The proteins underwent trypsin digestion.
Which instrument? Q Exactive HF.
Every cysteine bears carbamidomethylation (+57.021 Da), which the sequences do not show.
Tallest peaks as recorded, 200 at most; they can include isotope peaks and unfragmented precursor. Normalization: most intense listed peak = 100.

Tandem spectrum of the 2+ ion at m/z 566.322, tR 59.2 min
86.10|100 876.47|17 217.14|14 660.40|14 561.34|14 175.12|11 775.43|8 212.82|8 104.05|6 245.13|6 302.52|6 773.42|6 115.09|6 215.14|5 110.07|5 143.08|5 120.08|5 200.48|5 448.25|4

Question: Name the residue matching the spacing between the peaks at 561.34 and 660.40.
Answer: It works out to 99.06, which fits valine (V) (residue mass 99.07).

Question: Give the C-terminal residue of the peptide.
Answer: R (arginine).

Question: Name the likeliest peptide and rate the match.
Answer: AAITDVITTAR (confidence 0.99)

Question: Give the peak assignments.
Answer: {"175.12": "y1", "448.25": "y4", "561.34": "y5", "660.40": "y6", "775.43": "y7", "876.47": "y8", "143.08": "b2", "115.09": "a2", "215.14": "int(IT)", "86.10": "immonium L/I"}

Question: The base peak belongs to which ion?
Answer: It is immonium L/I at m/z 86.10: the immonium ion of leucine or isoleucine.

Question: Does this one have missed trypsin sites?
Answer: No missed sites.